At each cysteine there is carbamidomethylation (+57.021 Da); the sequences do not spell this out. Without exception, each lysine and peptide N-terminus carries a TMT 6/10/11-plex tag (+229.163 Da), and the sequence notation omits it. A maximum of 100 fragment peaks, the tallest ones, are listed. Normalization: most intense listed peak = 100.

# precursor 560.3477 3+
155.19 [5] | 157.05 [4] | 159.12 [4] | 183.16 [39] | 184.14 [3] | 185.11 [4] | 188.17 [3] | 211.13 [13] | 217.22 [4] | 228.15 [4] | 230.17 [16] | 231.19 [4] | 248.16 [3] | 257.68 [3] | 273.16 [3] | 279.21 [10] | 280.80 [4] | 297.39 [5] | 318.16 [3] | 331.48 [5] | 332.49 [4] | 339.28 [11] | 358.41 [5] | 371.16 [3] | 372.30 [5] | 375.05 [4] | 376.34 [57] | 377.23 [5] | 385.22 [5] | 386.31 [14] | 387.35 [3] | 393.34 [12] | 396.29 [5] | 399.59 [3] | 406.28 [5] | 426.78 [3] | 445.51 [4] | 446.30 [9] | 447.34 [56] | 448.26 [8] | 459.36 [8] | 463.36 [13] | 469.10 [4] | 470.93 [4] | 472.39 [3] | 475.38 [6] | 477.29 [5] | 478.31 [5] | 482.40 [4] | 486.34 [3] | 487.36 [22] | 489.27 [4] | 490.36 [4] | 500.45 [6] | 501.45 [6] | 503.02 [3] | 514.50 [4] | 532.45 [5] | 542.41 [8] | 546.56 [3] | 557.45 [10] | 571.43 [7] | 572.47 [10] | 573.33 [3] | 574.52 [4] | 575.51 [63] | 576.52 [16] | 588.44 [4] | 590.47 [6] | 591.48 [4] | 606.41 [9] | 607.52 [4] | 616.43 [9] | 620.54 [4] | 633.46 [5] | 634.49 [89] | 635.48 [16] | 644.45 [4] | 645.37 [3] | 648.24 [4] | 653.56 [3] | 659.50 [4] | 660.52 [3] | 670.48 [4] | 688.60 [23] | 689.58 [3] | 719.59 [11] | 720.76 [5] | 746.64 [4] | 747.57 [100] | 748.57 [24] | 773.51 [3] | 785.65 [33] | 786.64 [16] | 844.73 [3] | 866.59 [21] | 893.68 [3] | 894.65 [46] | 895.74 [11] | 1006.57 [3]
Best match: GVTFLFPIQAK, almost certain
Elemental formula: C76[13C]8H133N15[15N]2O18
Calculated monoisotopic mass: 1678.0224 Da
Precursor mass error: -0.6 ppm
Intensity explained: 59%
Cleavages seen: 9 of 10
Species: Homo sapiens
Measured neutral mass: 1678.021 Da
Fragment annotation: 376.34 = y1 | 447.34 = y2 | 575.51 = y3 | 688.60 = y4 | 785.65 = y5 | 393.34 = y5++ | 386.31 = b2 | 487.36 = b3 | 634.49 = b4 | 747.57 = b5 | 894.65 = b6 | 557.45 = y3-H2O | 616.43 = b4-H2O | 377.23 = y1 13C | 387.35 = b2 13C | 448.26 = y2 13C | 576.52 = y3 13C | 635.48 = b4 13C | 689.58 = y4 13C | 748.57 = b5 13C | 786.64 = y5 13C | 895.74 = b6 13C

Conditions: Sample origin: Homo sapiens. The protein sample was treated with trypsin for digestion. Instrument = Orbitrap Fusion; fragmentation = HCD. The fragment scans are low resolution (about ±0.5 m/z).